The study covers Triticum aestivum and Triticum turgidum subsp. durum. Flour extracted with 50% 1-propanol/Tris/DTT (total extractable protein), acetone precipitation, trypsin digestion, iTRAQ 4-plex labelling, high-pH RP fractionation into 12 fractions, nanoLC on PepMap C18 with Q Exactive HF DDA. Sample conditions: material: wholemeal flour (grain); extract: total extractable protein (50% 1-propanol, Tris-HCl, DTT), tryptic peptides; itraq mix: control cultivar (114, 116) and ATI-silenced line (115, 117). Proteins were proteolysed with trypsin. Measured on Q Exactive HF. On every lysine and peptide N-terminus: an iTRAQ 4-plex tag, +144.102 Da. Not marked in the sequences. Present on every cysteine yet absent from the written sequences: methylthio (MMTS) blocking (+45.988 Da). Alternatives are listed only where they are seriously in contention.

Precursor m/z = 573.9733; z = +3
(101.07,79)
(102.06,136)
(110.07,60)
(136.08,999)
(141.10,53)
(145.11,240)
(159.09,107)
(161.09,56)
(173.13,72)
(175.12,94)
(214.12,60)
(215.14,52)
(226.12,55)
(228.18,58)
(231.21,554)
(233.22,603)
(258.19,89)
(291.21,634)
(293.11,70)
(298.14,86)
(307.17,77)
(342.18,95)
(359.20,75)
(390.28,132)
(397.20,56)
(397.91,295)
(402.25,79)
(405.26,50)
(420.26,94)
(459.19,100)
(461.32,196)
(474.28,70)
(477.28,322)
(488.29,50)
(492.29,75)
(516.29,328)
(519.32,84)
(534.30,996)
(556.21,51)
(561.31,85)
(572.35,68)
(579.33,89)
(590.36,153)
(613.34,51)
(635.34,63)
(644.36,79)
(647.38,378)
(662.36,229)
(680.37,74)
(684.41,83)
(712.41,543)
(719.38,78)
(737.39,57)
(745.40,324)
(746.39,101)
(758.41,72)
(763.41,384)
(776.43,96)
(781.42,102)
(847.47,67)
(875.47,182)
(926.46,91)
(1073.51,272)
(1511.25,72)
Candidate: LFSSTTYELGGEK, probability 0.99
Monoisotopic mass: 1718.8971 Da
Mass error: +0.6 ppm
Explained intensity: 54%
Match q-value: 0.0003
Neutral mass: 1718.898 Da
Assigned peaks: 102.06 is immonium E, 136.08 is immonium Y, 145.11 is whole tag, 258.19 is b1+, 291.21 is y1+, 293.11 is int YE, 402.25 is y2-H2O+, 405.26 is b2+, 420.26 is y2+, 474.28 is b3-H2O+, 477.28 is y3+, 492.29 is b3+, 516.29 is y4-H2O+, 534.30 is y4+, 561.31 is b4-H2O+, 579.33 is b4+, 647.38 is y5+, 662.36 is b5-H2O+, 680.37 is b5+, 758.41 is y6-H2O+, 763.41 is b6-H2O+, 776.43 is y6+, 781.42 is b6+, 926.46 is b7-H2O+, 1073.51 is b8+